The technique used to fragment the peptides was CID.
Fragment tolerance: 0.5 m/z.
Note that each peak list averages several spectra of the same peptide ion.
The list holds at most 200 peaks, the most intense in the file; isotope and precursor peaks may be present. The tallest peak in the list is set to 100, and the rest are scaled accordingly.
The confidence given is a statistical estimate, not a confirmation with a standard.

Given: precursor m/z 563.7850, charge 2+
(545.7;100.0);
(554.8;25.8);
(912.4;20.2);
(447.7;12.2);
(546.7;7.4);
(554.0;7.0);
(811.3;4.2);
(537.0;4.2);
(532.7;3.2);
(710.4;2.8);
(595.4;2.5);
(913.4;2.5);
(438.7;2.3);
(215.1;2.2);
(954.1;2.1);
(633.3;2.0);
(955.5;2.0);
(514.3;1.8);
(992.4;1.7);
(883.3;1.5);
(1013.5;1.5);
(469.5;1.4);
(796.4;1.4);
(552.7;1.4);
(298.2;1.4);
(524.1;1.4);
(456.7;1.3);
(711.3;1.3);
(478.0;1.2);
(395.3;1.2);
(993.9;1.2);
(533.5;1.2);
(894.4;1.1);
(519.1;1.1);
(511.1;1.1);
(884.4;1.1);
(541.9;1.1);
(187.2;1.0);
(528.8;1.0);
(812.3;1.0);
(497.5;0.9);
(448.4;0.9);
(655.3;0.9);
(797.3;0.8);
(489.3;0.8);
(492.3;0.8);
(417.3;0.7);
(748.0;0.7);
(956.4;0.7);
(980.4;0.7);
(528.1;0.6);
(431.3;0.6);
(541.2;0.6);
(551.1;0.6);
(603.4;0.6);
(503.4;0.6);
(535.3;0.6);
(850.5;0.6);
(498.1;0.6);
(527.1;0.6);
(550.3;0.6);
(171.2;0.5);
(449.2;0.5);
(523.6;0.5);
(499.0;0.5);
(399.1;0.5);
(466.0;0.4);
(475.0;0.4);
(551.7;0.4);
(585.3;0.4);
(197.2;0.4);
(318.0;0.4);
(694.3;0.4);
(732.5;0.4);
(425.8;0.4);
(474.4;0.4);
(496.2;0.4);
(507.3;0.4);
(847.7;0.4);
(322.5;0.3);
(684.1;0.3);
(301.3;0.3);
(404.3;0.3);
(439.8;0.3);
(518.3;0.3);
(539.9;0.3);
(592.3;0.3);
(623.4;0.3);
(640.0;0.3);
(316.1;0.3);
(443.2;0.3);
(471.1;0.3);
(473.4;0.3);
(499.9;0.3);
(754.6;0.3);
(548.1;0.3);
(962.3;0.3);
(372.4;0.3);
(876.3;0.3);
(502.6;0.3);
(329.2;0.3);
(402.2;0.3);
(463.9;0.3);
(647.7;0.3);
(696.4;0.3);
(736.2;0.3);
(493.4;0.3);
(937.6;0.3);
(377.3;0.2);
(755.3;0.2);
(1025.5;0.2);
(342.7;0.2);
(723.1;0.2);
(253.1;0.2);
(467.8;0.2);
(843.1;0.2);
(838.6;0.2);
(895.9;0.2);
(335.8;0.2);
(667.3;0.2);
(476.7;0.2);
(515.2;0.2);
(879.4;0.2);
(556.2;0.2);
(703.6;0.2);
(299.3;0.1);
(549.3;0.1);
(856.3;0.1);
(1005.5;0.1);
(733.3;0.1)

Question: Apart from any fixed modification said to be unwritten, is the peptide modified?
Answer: The answer is no.

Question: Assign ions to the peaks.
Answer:
- y5, 595.4
- y6 +D, 710.4
- y7 +T, 811.3
- y8 +T, 912.4
- b2 +LT, 215.1
- y8-H2O++, 447.7
- parent-H2O++, 554.8
- y6 iso1, 711.3
- y7 iso1, 812.3
- y8 iso1, 913.4

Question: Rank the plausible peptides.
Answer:
1) LTTTDAEFTK (very high)

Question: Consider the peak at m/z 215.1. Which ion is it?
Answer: m/z 215.1 = b2; the first 2 residues (LT), charge 1+.

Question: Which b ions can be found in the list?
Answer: b2.

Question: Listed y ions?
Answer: y5, y6, y7 and y8.